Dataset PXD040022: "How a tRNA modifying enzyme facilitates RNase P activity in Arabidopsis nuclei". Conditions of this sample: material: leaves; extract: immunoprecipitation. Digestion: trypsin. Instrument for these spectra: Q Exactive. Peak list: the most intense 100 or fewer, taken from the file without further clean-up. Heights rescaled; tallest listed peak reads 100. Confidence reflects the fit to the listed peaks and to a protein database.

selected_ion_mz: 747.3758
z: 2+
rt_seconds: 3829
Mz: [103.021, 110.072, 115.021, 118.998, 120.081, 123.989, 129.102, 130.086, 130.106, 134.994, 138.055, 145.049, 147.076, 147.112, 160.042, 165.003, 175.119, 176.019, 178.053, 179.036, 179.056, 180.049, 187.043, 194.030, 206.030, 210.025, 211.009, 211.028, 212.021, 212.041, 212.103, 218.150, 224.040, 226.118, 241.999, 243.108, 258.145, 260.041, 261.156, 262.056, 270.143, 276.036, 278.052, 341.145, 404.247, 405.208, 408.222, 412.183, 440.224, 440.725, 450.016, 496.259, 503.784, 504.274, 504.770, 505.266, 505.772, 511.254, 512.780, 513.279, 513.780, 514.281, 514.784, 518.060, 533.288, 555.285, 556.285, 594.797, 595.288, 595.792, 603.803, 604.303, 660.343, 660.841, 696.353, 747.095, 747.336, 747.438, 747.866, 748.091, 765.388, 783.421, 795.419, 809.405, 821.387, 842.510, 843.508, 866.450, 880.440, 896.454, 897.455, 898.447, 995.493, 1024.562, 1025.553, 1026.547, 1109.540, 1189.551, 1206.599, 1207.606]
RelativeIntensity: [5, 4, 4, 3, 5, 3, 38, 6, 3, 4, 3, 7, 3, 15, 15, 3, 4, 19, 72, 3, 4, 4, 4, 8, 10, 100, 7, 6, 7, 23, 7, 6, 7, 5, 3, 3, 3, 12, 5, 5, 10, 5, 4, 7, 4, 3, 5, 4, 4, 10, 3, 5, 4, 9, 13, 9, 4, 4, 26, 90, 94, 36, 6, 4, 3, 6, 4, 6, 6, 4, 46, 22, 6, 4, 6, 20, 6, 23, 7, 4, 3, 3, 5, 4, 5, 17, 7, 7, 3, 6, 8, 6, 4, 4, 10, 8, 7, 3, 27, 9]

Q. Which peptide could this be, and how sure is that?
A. SSLPNEAVYEKEK
Estimated probability: 99%
Next best: -

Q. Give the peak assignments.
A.
y1-H2O 129.102
y1-NH3 130.086
y1-H2O isotope 130.106
a2 147.076
y1 147.112
y2-H2O 258.145
b3-H2O 270.143
y3 404.247
y4 533.288
y9^2 555.285
y10-H2O^2 594.797
y10-NH3^2 595.288
y10-NH3^2 isotope 595.792
y10^2 603.803
y10^2 isotope 604.303
y11^2 660.343
y11^2 isotope 660.841
y5 696.353
y6 795.419
y7 866.450
y8 995.493
y9 1109.540
y10-NH3 1189.551
y10 1206.599
y10 isotope 1207.606

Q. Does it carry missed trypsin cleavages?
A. The count is 1, after K11.

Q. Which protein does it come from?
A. Serine hydroxymethyltransferase (LOC104246713, A0A1U7YG19, Nicotiana sylvestris), residues 31 to 43; it is shared, with other genes numbering 2.